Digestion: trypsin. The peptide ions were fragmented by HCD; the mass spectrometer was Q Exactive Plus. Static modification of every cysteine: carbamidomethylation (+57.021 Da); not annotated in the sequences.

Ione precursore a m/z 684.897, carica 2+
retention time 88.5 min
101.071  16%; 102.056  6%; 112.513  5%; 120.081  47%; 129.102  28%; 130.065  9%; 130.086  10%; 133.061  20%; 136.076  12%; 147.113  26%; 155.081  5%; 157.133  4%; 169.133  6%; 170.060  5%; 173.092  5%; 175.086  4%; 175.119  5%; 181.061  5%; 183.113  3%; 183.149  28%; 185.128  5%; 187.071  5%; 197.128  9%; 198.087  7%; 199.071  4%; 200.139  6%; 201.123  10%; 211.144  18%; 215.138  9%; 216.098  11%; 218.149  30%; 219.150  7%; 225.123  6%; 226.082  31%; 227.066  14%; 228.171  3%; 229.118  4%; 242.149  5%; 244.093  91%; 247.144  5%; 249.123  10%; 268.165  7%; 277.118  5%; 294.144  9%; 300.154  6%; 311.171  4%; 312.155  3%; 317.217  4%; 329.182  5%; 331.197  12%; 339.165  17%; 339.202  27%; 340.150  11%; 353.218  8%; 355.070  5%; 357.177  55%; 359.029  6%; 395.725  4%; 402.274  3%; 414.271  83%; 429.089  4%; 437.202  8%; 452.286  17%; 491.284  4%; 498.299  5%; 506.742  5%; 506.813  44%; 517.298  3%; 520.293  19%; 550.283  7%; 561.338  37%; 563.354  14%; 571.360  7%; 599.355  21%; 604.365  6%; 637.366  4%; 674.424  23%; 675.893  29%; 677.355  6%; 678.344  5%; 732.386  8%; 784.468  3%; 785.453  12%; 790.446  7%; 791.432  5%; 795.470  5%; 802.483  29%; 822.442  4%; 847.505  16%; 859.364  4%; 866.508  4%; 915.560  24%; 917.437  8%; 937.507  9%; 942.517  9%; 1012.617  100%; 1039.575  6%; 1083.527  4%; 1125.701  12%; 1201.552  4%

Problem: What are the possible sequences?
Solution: QDLPLQLFPVAK - confident

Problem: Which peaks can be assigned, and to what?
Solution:
a1 101.07
imm(F) 120.08
y1-18 129.10
y1-17 130.09
y1 147.11
internal PV-28 169.13
internal LP-28 183.15
internal PV 197.13
y2-18 200.14
y2-17 201.12
internal LP 211.14
a2 216.10
y2 218.15
b2-18 226.08
b2-17 227.07
internal DL 229.12
internal LQ 242.15
b2 244.09
internal PVA 268.17
y3 317.22
a3 329.18
b3-18 339.17
internal PLQ 339.20
b3-17 340.15
b3 357.18
y4 414.27
b4-17 437.20
internal LPLQ 452.29
y9-17^2 498.30
y9^2 506.81
b5-17 550.28
y5 561.34
y10^2 563.35
internal PLQLF 599.36
y6 674.42
prec-18^2 675.89
b6-18 677.36
b6-17 678.34
y7-17 785.45
b7-18 790.45
b7-17 791.43
y7 802.48
y8 915.56
b8-18 937.51
y9 1012.62
y10 1125.70

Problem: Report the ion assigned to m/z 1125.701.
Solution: The ion y10 gives the peak at m/z 1125.701; it corresponds to the last 10 residues (LPLQLFPVAK), charge 1+.

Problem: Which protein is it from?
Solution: Protein translocase subunit SecA (AXG93_2175s1140, A0A176W7D1), residues 505 to 516 (shared; other genes: 1).

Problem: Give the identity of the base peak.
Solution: m/z 1012.617 is due to y9, that is, the last 9 residues (PLQLFPVAK), charge 1+.

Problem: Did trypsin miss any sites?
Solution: Zero.